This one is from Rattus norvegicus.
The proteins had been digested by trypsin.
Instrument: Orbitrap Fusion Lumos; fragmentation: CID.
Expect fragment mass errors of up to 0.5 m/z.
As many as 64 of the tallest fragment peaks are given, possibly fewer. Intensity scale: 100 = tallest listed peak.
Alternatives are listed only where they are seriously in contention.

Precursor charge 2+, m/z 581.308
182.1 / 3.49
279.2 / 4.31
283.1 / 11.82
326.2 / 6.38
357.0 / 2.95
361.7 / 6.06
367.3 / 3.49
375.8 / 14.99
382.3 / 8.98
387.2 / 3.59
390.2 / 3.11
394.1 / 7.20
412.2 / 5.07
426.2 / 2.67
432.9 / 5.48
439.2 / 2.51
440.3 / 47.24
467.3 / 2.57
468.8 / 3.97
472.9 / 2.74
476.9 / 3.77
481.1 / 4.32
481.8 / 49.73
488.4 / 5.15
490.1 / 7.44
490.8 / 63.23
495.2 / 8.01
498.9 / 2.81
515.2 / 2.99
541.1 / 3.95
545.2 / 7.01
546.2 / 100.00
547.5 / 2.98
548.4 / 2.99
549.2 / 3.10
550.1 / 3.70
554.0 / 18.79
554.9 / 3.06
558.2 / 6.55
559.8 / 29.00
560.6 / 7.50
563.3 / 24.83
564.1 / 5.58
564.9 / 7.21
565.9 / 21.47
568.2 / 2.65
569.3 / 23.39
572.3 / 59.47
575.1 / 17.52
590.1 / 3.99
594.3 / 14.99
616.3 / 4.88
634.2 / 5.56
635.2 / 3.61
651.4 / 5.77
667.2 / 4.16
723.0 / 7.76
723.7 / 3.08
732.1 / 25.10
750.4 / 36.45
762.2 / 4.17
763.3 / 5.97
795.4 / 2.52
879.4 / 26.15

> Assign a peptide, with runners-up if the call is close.
[+229.1629]-HNADLVTY [almost certain, 98%]

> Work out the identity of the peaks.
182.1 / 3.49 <y1>
279.2 / 4.31 <?>
283.1 / 11.82 <y2>
326.2 / 6.38 <?>
357.0 / 2.95 <?>
361.7 / 6.06 <?>
367.3 / 3.49 <b1>
375.8 / 14.99 <?>
382.3 / 8.98 <y3>
387.2 / 3.59 <?>
390.2 / 3.11 <?>
394.1 / 7.20 <?>
412.2 / 5.07 <?>
426.2 / 2.67 <?>
432.9 / 5.48 <?>
439.2 / 2.51 <?>
440.3 / 47.24 <b6^2>
467.3 / 2.57 <?>
468.8 / 3.97 <?>
472.9 / 2.74 <?>
476.9 / 3.77 <?>
481.1 / 4.32 <?>
481.8 / 49.73 <?>
488.4 / 5.15 <?>
490.1 / 7.44 <?>
490.8 / 63.23 <b7^2>
495.2 / 8.01 <y4>
498.9 / 2.81 <?>
515.2 / 2.99 <?>
541.1 / 3.95 <?>
545.2 / 7.01 <?>
546.2 / 100.00 <?>
547.5 / 2.98 <?>
548.4 / 2.99 <?>
549.2 / 3.10 <?>
550.1 / 3.70 <?>
554.0 / 18.79 <?>
554.9 / 3.06 <?>
558.2 / 6.55 <?>
559.8 / 29.00 <?>
560.6 / 7.50 <?>
563.3 / 24.83 <?>
564.1 / 5.58 <?>
564.9 / 7.21 <?>
565.9 / 21.47 <?>
568.2 / 2.65 <?>
569.3 / 23.39 <?>
572.3 / 59.47 <parent-H2O^2>
575.1 / 17.52 <?>
590.1 / 3.99 <?>
594.3 / 14.99 <?>
616.3 / 4.88 <?>
634.2 / 5.56 <?>
635.2 / 3.61 <?>
651.4 / 5.77 <?>
667.2 / 4.16 <b4>
723.0 / 7.76 <?>
723.7 / 3.08 <?>
732.1 / 25.10 <?>
750.4 / 36.45 <?>
762.2 / 4.17 <?>
763.3 / 5.97 <b5-NH3>
795.4 / 2.52 <y7>
879.4 / 26.15 <b6>